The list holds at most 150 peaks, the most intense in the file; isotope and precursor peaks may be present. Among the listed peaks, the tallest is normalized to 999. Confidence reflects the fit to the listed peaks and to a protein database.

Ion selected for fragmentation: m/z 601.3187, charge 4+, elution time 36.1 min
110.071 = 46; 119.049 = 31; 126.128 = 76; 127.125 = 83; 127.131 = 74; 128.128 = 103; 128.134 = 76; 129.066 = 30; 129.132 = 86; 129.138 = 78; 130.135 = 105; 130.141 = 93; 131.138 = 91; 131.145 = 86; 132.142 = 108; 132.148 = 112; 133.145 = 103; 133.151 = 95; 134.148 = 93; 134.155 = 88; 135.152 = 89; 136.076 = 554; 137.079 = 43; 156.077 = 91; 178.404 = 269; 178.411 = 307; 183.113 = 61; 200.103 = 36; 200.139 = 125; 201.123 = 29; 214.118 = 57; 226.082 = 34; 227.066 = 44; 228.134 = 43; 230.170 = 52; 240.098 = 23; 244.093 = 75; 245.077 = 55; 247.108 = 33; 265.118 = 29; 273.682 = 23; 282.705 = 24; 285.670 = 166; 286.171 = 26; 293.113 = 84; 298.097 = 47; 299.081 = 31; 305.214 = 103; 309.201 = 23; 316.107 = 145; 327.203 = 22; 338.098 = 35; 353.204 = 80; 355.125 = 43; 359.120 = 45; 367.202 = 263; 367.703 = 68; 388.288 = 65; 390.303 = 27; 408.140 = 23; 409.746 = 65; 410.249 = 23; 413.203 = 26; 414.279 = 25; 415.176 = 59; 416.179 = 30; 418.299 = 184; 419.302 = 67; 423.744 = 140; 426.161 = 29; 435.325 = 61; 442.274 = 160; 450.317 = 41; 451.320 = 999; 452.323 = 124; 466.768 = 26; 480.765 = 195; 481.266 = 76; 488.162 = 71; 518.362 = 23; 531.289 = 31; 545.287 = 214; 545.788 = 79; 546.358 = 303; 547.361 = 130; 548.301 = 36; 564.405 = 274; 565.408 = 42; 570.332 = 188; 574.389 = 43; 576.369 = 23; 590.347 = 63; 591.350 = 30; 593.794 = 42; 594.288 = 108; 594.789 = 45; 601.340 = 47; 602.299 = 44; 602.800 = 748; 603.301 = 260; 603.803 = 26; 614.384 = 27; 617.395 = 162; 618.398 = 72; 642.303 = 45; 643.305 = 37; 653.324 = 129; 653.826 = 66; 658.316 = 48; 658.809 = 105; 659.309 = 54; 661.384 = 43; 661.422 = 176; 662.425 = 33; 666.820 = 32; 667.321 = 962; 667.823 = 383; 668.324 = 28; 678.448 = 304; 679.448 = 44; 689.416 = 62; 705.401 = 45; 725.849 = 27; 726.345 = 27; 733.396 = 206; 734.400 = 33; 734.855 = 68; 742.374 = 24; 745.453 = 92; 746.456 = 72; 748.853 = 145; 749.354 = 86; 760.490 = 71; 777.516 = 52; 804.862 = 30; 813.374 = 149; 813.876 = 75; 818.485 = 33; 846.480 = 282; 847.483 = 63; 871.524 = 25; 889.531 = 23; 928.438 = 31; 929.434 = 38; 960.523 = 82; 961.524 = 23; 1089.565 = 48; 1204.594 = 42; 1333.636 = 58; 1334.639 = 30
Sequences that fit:
  [+304.2071]-HQYINEDEYEVNLK[+304.2071] - 0.99
Modified residues: a TMTpro tag on the N-terminus and a TMTpro tag on K14 | Elemental formula: C95[13C]14H166N22[15N]4O34 | Theoretical neutral mass: 2401.2411 Da | Error: +1.9 ppm | Explained intensity: 67% | Backbone bonds with an ion: 13 of 13 | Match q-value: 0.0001 | Source protein: Ubiquitin carboxyl-terminal hydrolase 7 (USP7, Q93009) | Location: 1048-1061 | Organism: Homo sapiens | Observed mass: 2401.246 Da
Fragment assignments: 451.320 y(1), 667.321 b(8)^2+, 136.076 Y immonium, 667.823 b(8)^2+ iso1, 678.448 y(3), 846.480 b(4), 564.405 y(2), 367.202 b(3)^2+, 545.287 b(6)^2+, 733.396 b(3), 480.765 b(5)^2+, 570.332 b(2), 661.422 y(3)-NH3, 285.670 b(2)^2+, 442.274 b(1), 813.374 b(10)^2+, 748.853 b(9)^2+, 423.744 b(4)^2+, 200.139 internal IN-CO, 452.323 y(1) iso1, 132.148 tag reporter, 132.142 tag reporter, 594.288 b(7)-NH3^2+, 658.809 b(8)-NH3^2+, 130.135 tag reporter, 133.145 tag reporter, 128.128 tag reporter, 305.214 whole tag, 133.151 tag reporter, 134.148 tag reporter, 130.141 tag reporter, 131.138 tag reporter, 135.152 tag reporter, 134.155 tag reporter, 749.354 b(9)^2+ iso1, 131.145 tag reporter, 129.132 tag reporter, 293.113 internal EY, 127.125 tag reporter, 960.523 b(5), 545.788 b(6)^2+ iso1, 129.138 tag reporter, 481.266 b(5)^2+ iso1, 126.128 tag reporter, 128.134 tag reporter, 813.876 b(10)^2+ iso1, 244.093 internal NE, 127.131 tag reporter, 760.490 y(4)-NH3, 488.162 internal NEDE, 367.703 b(3)^2+ iso1, 847.483 b(4) iso1, 1333.636 b(8), 214.118 internal VN, 245.077 internal ED, 659.309 b(8)-NH3^2+ iso1, 777.516 y(4), 1089.565 b(6), 658.316 b(8)-H2O^2+, 110.071 H immonium, 705.401 a(3), 359.120 internal NED, 594.789 b(7)-NH3^2+ iso1, 227.066 internal ED-H2O, 679.448 y(3) iso1, 228.134 internal IN, 137.079 Y immonium iso1, 565.408 y(2) iso1, 593.794 b(7)-H2O^2+, 1204.594 b(7), 226.082 internal NE-H2O, 662.425 y(3)-NH3 iso1, 818.485 a(4), 734.400 b(3) iso1, 804.862 b(10)-NH3^2+, 1334.639 b(8) iso1, 265.118 internal EY-CO, 668.324 b(8)^2+ iso2, 286.171 b(2)^2+ iso1, 414.279 a(1), 282.705 y(2)^2+, 408.140 internal DEY, 961.524 b(5) iso1, 889.531 y(5)-NH3, 327.203 internal VNL

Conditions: Species of origin: Homo sapiens. Cleaved with trypsin. For these measurements the instrument was Orbitrap Fusion Lumos and fragmentation was done by HCD.